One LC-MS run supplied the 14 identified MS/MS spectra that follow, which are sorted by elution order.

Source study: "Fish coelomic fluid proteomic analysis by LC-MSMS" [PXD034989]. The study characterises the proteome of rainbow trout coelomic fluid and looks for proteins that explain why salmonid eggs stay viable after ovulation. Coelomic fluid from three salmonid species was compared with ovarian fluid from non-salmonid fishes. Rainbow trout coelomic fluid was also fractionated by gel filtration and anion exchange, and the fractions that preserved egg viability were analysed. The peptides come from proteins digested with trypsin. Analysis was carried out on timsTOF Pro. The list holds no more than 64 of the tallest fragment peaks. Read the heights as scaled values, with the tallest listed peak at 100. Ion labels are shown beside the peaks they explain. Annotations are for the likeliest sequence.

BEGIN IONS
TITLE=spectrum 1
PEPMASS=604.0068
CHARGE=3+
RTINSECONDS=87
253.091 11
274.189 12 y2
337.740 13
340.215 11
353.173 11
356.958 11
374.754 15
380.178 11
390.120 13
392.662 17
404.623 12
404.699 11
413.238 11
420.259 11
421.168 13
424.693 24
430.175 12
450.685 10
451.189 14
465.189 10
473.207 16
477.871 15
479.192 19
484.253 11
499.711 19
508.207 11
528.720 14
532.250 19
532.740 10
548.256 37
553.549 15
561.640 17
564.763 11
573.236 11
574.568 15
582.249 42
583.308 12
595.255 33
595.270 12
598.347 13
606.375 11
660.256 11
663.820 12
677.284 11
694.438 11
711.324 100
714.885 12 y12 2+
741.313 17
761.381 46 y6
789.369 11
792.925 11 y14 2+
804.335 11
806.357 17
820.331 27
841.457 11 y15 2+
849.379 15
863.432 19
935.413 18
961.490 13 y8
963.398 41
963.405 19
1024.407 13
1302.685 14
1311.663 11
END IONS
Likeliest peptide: KPVGKPIEVTEDKDVR, strong, 90%
Backbone bonds with an ion: 6 of 15

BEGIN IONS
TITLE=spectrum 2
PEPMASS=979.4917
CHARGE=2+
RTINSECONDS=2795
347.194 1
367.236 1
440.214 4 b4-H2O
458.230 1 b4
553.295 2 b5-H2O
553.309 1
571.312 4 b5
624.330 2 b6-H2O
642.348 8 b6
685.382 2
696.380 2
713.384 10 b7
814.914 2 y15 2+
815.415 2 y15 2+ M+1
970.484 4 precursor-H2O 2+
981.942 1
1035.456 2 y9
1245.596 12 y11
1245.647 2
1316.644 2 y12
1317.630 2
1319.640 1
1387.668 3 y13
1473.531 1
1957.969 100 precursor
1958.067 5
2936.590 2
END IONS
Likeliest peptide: ESLQLAAPIDDTDQEGKK, strong, 90%
Backbone bonds with an ion: 6 of 17

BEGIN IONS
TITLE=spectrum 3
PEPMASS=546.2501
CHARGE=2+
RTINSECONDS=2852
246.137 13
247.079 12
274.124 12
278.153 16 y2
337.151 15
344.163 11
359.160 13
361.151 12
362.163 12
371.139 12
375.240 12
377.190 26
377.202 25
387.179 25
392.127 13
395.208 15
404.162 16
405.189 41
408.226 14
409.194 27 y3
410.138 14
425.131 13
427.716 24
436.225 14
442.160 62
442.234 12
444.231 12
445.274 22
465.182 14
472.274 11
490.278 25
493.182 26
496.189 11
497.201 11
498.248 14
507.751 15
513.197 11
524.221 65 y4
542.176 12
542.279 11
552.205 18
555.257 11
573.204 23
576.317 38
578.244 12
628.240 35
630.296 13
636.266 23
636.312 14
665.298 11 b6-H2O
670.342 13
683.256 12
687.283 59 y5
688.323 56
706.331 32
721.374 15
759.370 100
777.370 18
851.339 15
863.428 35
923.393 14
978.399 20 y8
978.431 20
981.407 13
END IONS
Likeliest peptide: LGAYYDMMK, strong, 90%
Backbone bonds with an ion: 5 of 8

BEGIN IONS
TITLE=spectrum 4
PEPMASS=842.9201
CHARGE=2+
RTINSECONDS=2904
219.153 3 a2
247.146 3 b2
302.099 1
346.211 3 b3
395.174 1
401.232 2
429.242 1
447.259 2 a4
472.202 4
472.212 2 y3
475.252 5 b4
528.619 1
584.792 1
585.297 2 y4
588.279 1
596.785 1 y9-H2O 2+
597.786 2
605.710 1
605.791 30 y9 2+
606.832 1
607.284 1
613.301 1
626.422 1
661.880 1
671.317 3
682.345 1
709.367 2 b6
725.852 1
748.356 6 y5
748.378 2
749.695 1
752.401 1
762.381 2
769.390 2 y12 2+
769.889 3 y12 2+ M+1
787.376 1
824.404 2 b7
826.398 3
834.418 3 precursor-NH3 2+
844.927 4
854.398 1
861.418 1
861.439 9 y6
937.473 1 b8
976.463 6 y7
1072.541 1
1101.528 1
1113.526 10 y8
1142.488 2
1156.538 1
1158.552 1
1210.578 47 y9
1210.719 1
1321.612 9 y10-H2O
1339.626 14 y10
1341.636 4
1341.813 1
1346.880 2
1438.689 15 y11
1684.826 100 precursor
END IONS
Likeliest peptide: FVVEPHDLYLHC(+57.02)R, very strong, 99%
Backbone bonds with an ion: 10 of 12

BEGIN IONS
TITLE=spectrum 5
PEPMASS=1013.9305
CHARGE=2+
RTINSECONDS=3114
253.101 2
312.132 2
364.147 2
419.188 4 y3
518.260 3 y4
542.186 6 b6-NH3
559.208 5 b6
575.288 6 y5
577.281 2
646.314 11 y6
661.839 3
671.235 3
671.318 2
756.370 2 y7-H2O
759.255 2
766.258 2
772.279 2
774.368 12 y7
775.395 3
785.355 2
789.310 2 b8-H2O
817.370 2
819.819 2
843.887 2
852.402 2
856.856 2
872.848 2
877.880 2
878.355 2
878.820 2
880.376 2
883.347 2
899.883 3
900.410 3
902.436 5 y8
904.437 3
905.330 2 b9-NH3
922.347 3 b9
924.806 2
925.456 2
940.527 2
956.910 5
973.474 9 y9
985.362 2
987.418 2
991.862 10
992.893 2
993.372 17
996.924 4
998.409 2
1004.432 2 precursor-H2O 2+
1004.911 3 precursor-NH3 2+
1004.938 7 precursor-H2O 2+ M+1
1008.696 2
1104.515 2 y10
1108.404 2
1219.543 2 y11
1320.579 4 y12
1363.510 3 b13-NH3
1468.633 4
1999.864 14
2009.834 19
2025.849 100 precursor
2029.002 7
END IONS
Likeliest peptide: NNGDGTFTDMAQQAGVEDR at M+1, strong, 90%
Backbone bonds with an ion: 11 of 18

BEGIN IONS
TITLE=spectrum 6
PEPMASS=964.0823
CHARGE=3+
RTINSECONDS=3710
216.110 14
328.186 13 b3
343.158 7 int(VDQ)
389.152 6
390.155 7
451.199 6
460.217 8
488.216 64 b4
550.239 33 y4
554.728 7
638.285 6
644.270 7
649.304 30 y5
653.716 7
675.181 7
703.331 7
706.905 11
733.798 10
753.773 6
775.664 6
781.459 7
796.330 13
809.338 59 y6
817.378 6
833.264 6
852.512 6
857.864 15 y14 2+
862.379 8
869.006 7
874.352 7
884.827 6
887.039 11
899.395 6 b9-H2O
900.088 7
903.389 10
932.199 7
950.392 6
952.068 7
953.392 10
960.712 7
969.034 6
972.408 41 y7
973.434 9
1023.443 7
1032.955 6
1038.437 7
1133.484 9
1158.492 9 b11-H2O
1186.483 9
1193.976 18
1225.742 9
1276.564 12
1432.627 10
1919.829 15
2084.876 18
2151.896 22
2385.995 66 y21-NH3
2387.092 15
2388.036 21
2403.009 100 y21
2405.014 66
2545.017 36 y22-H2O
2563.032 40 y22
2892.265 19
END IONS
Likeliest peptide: DVLC(+57.02)PGSSTC(+57.02)VVDQTNNAYC(+57.02)VTC(+57.02)NR, strong, 90%
Backbone bonds with an ion: 7 of 24

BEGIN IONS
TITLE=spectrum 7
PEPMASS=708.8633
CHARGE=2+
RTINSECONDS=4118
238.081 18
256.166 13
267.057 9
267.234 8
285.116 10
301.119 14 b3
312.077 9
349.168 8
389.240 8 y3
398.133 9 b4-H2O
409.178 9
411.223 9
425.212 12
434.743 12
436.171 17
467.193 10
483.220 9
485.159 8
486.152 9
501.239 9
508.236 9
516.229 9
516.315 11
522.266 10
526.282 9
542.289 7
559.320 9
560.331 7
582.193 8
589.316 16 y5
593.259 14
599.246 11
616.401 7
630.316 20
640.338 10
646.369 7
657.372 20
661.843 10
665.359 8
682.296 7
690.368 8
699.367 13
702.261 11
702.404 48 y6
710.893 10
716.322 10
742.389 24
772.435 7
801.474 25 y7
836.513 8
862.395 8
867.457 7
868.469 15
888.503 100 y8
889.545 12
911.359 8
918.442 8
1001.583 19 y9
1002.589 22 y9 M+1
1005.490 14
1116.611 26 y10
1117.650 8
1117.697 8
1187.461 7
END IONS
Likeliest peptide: NGEDISVLEAELK, very strong, 99%
Backbone bonds with an ion: 7 of 12

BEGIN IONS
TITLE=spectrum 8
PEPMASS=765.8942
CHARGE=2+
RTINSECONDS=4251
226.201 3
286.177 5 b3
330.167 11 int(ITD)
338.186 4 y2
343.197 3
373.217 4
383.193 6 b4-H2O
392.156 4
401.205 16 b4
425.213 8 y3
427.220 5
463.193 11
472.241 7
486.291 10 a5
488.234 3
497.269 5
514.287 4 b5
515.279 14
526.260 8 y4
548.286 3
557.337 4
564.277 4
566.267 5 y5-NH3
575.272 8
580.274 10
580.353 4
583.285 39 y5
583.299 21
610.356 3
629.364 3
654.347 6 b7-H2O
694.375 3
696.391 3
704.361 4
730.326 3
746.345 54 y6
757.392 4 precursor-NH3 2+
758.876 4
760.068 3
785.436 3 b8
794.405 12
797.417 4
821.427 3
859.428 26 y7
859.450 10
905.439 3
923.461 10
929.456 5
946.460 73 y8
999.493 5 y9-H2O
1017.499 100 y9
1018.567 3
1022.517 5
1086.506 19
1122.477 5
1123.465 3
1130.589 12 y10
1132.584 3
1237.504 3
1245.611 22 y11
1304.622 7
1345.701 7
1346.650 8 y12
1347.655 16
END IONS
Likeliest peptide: AITDLASLYGTSYR, very strong, 99%
Backbone bonds with an ion: 11 of 13
Probable co-eluting peptide: LLAFYETISQAM(+15.99)K, charge 2, m/z 765.90; its peaks: 580.27 = y5, 794.41 = y7, 1086.51 = y9, 1304.62 = y11

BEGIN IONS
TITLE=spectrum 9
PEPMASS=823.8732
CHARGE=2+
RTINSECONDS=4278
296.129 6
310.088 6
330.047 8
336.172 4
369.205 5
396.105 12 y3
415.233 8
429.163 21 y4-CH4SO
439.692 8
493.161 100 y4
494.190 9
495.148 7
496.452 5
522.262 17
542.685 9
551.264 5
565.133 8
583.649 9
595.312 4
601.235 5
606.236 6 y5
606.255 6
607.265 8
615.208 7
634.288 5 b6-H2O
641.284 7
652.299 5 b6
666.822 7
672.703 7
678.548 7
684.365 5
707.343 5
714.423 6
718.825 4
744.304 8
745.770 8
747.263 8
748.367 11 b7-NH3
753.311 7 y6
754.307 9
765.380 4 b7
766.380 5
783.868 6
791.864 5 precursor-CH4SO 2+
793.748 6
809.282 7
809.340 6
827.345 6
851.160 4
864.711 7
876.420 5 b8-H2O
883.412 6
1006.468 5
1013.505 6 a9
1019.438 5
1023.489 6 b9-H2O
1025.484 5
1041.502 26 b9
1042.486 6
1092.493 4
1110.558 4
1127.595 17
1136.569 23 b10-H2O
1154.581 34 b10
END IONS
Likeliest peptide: QHLGTDLEFLPM(+15.99)DD, strong, 90%
Backbone bonds with an ion: 6 of 13

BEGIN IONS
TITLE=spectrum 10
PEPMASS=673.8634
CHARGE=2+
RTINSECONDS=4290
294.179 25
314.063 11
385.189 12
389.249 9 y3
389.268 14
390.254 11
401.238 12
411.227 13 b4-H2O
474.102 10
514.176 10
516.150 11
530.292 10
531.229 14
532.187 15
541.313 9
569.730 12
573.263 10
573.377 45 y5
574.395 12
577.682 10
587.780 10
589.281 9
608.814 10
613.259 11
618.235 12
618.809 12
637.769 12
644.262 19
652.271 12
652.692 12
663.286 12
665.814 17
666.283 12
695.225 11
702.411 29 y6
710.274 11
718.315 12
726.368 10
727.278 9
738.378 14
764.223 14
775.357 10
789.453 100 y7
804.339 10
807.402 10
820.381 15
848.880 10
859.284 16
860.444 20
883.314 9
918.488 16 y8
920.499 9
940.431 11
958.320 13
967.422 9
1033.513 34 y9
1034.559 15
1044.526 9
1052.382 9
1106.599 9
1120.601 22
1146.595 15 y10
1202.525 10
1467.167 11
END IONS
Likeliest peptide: SLLDESEALTLR, very strong, 99%
Backbone bonds with an ion: 7 of 11

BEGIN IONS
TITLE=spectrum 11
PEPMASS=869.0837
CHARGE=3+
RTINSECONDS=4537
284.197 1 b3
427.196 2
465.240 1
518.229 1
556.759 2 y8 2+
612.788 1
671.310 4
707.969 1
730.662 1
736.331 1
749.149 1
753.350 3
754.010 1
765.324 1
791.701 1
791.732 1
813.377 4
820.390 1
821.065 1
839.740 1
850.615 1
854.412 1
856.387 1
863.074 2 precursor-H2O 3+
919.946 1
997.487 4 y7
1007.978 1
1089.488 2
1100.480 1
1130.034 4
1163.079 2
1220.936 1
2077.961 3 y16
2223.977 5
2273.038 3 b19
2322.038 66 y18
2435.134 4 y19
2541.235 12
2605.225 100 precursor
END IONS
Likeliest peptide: GLLPM(+15.99)PRPEEEEVDKEFEMWK, strong, 90%
Backbone bonds with an ion: 6 of 20
From protein: Cystein proteinase inhibitor protein salarin (salarin, Q70SU8)

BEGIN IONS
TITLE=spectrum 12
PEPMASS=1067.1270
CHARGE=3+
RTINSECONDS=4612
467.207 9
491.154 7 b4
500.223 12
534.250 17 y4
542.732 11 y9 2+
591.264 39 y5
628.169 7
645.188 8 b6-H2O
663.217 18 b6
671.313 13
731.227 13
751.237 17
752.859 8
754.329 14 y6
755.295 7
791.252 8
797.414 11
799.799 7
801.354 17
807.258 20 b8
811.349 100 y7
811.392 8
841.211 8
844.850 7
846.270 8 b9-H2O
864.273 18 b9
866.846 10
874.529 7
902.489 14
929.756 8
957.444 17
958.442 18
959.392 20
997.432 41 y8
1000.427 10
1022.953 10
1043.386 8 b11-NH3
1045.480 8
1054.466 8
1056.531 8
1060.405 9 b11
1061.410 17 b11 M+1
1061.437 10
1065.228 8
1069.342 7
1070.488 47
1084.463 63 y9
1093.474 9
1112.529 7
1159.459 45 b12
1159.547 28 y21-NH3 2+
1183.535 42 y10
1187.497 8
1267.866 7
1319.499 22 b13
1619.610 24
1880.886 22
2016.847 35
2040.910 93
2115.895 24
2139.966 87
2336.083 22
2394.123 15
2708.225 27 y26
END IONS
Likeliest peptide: DSC(+57.02)QGDSGGPVVC(+57.02)NGQLQGVVSWGYGC(+57.02)AQR at M+1, strong, 90%
Backbone bonds with an ion: 14 of 29

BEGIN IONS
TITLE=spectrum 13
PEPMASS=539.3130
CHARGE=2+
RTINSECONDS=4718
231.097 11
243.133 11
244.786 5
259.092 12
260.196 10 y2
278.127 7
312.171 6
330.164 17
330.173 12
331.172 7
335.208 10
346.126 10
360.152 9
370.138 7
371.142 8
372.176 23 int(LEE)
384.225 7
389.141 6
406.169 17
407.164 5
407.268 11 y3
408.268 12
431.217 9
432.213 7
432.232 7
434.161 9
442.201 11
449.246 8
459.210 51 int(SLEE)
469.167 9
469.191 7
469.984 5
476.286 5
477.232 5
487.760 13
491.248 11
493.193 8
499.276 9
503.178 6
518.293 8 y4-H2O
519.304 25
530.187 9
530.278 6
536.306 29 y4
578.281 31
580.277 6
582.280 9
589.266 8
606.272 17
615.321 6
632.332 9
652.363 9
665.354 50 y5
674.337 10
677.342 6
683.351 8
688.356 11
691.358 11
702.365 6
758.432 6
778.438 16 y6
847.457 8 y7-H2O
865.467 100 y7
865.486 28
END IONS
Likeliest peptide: LVSLEEFLK, very strong, 99%
Backbone bonds with an ion: 6 of 8

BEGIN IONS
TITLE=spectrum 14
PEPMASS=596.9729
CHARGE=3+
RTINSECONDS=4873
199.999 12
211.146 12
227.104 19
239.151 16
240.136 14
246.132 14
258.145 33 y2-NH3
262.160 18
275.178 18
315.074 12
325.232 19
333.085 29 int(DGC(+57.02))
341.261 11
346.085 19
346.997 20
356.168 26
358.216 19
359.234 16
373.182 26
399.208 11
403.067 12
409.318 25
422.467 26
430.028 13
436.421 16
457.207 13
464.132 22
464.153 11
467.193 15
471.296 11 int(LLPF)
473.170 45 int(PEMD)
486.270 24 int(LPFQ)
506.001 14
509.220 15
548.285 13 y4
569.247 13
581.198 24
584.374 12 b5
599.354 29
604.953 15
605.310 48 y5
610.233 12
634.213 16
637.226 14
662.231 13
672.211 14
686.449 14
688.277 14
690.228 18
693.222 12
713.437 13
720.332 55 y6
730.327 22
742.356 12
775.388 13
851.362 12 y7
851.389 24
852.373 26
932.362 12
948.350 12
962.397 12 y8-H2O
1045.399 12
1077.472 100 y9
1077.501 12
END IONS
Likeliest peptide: LLLPFQPEMDGC(+57.02)IQK, strong, 90%
Backbone bonds with an ion: 6 of 14
From protein: Sex hormone-binding globulin (shbg, A0A674EE94)